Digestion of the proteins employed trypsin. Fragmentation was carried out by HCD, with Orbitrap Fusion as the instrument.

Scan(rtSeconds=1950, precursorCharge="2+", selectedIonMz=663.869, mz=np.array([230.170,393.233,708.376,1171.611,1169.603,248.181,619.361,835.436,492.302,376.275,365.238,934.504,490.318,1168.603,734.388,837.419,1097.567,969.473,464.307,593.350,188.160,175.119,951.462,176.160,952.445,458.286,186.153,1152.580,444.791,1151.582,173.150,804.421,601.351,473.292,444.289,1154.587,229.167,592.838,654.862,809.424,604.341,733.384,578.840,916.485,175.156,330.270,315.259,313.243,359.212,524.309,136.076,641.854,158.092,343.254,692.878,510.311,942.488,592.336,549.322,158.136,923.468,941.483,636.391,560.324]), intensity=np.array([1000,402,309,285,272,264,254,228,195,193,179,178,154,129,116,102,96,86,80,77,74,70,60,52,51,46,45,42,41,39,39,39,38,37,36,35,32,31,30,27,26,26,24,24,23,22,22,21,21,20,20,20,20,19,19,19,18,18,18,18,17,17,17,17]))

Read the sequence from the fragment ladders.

The uncharged mass of the precursor at m/z 663.869 (2+) is 1325.723 Da.

From the C-terminus, the y series, with water plus one proton (19.018) as its origin:
y1 376.275: +357.257 = K(+229.16)
y2 490.318: +114.043 = N
y3 619.361: +129.043 = E
y4 734.388: +115.027 = D
y5 835.436: +101.048 = T
y6 934.504: +99.068 = V
Subtracting the last y ion from MH+: 392.23 = Y with the terminal +229.16

The b series is read from the N-terminus and starts from a proton (1.007):
b1 393.233: +392.226 = Y with the terminal +229.16
b2 492.302: +99.069 = V
b3 593.350: +101.048 = T
b4 708.376: +115.026 = D
b5 837.419: +129.043 = E
b6 951.462: +114.043 = N
Gap from the last b ion to MH+ - H2O: 357.26 = K(+229.16)

Matched peptide: [TMT6plex]-YVTDENK[TMT6plex]. Calculated mass: 1325.723 Da.

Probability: 99%
Annotation: {"136.076": "imm. Y", "230.170": "intact tag", "365.238": "a1", "376.275": "y1", "393.233": "b1", "464.307": "a2", "473.292": "y2-NH3", "490.318": "y2", "492.302": "b2", "593.350": "b3", "601.351": "y3-H2O", "619.361": "y3", "654.862": "prec-H2O^2+", "708.376": "b4", "734.388": "y4", "809.424": "a5", "835.436": "y5", "837.419": "b5", "916.485": "y6-H2O", "923.468": "a6", "934.504": "y6", "951.462": "b6"}